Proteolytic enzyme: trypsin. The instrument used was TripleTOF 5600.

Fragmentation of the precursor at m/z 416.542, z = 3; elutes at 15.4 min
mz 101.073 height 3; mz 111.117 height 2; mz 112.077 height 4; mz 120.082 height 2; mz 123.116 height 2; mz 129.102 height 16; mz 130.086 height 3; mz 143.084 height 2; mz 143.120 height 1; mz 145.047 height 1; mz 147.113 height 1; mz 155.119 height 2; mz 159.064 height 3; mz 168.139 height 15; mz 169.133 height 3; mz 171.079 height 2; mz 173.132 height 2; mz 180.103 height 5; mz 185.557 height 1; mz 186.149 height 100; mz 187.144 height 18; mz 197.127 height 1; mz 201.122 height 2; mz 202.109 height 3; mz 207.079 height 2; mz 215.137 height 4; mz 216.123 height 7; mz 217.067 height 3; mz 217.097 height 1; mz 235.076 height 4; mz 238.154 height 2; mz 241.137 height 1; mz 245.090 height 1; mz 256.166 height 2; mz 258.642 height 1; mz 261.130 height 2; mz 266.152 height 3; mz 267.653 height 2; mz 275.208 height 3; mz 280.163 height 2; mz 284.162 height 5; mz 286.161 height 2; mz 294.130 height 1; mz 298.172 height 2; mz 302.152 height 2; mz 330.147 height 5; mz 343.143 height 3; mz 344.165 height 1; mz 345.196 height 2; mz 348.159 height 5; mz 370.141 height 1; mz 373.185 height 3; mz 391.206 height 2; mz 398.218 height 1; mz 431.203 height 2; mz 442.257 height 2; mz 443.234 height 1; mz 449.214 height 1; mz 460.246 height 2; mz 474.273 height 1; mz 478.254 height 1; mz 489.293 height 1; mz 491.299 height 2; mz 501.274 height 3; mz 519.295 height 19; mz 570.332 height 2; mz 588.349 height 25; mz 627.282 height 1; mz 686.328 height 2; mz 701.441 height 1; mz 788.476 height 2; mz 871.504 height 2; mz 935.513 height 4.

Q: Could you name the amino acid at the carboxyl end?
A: K (lysine).

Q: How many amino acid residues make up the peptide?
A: 10 amino acid residues.

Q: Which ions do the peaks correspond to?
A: 147.113 -> y1 | 275.208 -> y2 | 686.328 -> y5 | 215.137 -> b2 | 129.102 -> y1-H2O | 130.086 -> y1-NH3 | 491.299 -> y4-H3PO4 | 588.349 -> y5-H3PO4 | 701.441 -> y6-H3PO4 | 391.206 -> y6-H2O^2 | 197.127 -> b2-H2O | 344.165 -> b3-H2O | 187.144 -> a2 | 330.147 -> internal LM(ox)S-H2O | 348.159 -> internal LM(ox)S | 120.082 -> imm F

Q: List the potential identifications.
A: {"TLM(ox)SIPS(ph)FKK": "99%"}

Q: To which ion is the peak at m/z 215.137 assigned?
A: Identity of m/z 215.137: b2 - the first 2 residues (TL), charge 1+.

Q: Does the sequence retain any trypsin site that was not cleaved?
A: 1 left uncut: after K9.

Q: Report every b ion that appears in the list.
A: b2.

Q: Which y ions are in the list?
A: y1, y2 and y5.